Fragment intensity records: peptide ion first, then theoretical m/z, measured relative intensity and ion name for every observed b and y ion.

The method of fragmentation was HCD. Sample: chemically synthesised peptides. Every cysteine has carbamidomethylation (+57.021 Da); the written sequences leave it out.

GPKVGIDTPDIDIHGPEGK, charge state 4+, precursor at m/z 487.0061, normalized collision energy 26
147.113 / 1 (y1)
155.081 / 3 (b2)
204.134 / 9 (y2)
283.176 / 4 (b3)
312.659 / 5 (y6^2+)
334.192 / 12 (b7^2+)
369.201 / 20 (y7^2+)
382.245 / 6 (b4)
384.716 / 11 (b8^2+)
393.200 / 49 (y11^3+)
426.714 / 5 (y8^2+)
426.882 / 6 (y12^3+)
430.230 / 4 (y4)
439.266 / 9 (b5)
483.256 / 12 (y9^2+)
486.924 / 4 (b14^3+)
487.251 / 100 (y5)
538.282 / 5 (b16^3+)
540.770 / 16 (y10^2+)
552.350 / 15 (b6)
589.296 / 100 (y11^2+)
624.310 / 9 (y6)
639.820 / 9 (y12^2+)
667.377 / 25 (b7)
697.333 / 2 (y13^2+)
737.394 / 4 (y7)
768.425 / 14 (b8)
852.421 / 8 (y8)
965.505 / 1 (y9)
1080.532 / 3 (y10)

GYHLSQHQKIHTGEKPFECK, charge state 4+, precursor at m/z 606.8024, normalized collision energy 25
147.113 / 22 (y1)
307.143 / 44 (y2)
358.151 / 50 (b3)
548.261 / 22 (y9^2+)
582.301 / 100 (b15^3+)
583.254 / 17 (y4)
651.992 / 50 (y16^3+)
680.307 / 42 (y5)
689.686 / 96 (y17^3+)
706.689 / 57 (b18^3+)
735.372 / 77 (y18^3+)
737.380 / 21 (y12^2+)
760.032 / 19 (b19^3+)
808.900 / 29 (b14^2+)
872.948 / 23 (b15^2+)
937.445 / 20 (y7)

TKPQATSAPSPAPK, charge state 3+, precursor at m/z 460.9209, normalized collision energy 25
147.113 / 4 (y1)
230.150 / 11 (b2)
244.166 / 9 (y2)
298.674 / 71 (y6^2+)
314.177 / 3 (b6^2+)
334.192 / 8 (y7^2+)
357.693 / 5 (b7^2+)
412.255 / 21 (y4)
455.261 / 4 (b4)
499.287 / 6 (y5)
526.298 / 5 (b5)
576.306 / 13 (y12^2+)
596.340 / 100 (y6)
667.377 / 10 (y7)
714.378 / 12 (b7)
754.409 / 15 (y8)
785.415 / 17 (b8)

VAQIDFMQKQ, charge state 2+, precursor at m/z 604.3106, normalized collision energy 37
147.076 / 100 (y1)
171.113 / 20 (b2)
275.171 / 29 (y2)
299.171 / 24 (b3)
403.230 / 11 (y3)
534.270 / 11 (y4)
681.339 / 7 (y5)
796.366 / 13 (y6)

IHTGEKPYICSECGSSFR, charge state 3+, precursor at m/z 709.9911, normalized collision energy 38
175.119 / 49 (y1)
251.150 / 100 (b2)
352.198 / 14 (b3)
409.219 / 15 (y3)
553.273 / 37 (y5)
713.304 / 54 (y6)
842.346 / 22 (y7)
929.378 / 43 (y8)
1089.409 / 75 (y9)
1202.493 / 22 (y10)
1365.556 / 13 (y11)
1462.609 / 43 (y12)

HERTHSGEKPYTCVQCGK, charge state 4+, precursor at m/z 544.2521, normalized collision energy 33
147.113 / 75 (y1)
204.134 / 48 (y2)
364.165 / 80 (y3)
387.192 / 44 (b10^3+)
467.710 / 44 (b8^2+)
492.223 / 83 (y4)
531.757 / 100 (b9^2+)
556.747 / 42 (y9^2+)
561.595 / 33 (b14^3+)
591.292 / 81 (y5)
661.815 / 48 (b11^2+)
679.647 / 32 (y17^3+)
712.339 / 29 (b12^2+)
751.323 / 90 (y6)
852.370 / 68 (y7)
1112.486 / 48 (y9)

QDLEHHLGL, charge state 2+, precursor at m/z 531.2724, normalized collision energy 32
132.102 / 64 (y1)
189.123 / 92 (y2)
244.093 / 52 (b2)
288.666 / 7 (y5^2+)
302.207 / 26 (y3)
353.188 / 11 (y6^2+)
357.177 / 19 (b3)
380.672 / 16 (b6^2+)
409.730 / 23 (y7^2+)
437.214 / 8 (b7^2+)
439.266 / 100 (y4)
465.725 / 26 (b8^2+)
467.243 / 22 (y8^2+)
576.325 / 95 (y5)
623.278 / 26 (b5)
705.368 / 51 (y6)
760.337 / 37 (b6)
818.452 / 50 (y7)
933.479 / 39 (y8)

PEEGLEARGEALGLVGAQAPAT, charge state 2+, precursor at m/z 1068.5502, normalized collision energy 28
120.066 / 1 (y1)
191.103 / 5 (y2)
227.103 / 9 (b2)
288.155 / 100 (y3)
356.145 / 8 (b3)
359.193 / 28 (y4)
413.167 / 4 (b4)
487.251 / 3 (y5)
526.251 / 2 (b5)
558.288 / 1 (y6)
570.270 / 3 (b11^2+)
615.310 / 3 (y7)
626.812 / 4 (b12^2+)
655.323 / 26 (b13^2+)
711.865 / 22 (b14^2+)
714.378 / 3 (y8)
761.399 / 13 (b15^2+)
789.910 / 9 (b16^2+)
825.428 / 9 (b17^2+)
882.432 / 5 (b8)
884.484 / 1 (y10)
889.458 / 12 (b18^2+)
924.976 / 13 (b19^2+)
939.453 / 2 (b9)
997.568 / 1 (y11)
1009.021 / 1 (b21^2+)
1139.533 / 8 (b11)
1252.617 / 14 (b12)
1309.638 / 9 (b13)
1410.770 / 1 (y15)
1422.722 / 17 (b14)
1481.807 / 2 (y16)
1521.791 / 20 (b15)
1578.812 / 6 (b16)
1610.850 / 1 (y17)
1649.849 / 10 (b17)
1777.908 / 9 (b18)
1780.955 / 1 (y19)
1848.945 / 18 (b19)